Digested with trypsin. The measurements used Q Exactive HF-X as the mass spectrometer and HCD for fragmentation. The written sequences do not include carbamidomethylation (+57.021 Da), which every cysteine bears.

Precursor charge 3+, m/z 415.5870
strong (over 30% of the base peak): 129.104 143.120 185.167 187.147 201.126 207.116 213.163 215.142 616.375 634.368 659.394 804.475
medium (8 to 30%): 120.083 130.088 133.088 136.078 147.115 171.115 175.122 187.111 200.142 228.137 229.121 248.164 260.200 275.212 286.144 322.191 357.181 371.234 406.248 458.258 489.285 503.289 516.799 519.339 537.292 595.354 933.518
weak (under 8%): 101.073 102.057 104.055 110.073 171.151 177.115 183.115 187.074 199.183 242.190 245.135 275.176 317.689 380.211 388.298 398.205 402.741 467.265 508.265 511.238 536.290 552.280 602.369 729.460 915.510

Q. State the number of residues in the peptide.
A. The peptide has 11 residues.

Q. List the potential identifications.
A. VIVEGIN[Deamidated]MIKK [99%]

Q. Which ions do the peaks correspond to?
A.
m/z 102.057: Imm-E
m/z 104.055: Imm-M
m/z 129.104: y1-H2O
m/z 130.088: y1-NH3
m/z 147.115: y1
m/z 185.167: a2
m/z 213.163: b2
m/z 275.212: y2
m/z 286.144: internal-VEG
m/z 317.689: y5++
m/z 388.298: y3
m/z 402.741: y7++
m/z 458.258: y8-H2O++
m/z 467.265: y8++
m/z 516.799: y9++
m/z 519.339: y4
m/z 634.368: y5
m/z 804.475: y7
m/z 915.510: y8-H2O
m/z 933.518: y8

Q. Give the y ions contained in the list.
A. y1, y2, y3, y4, y5, y7, y8 and y9.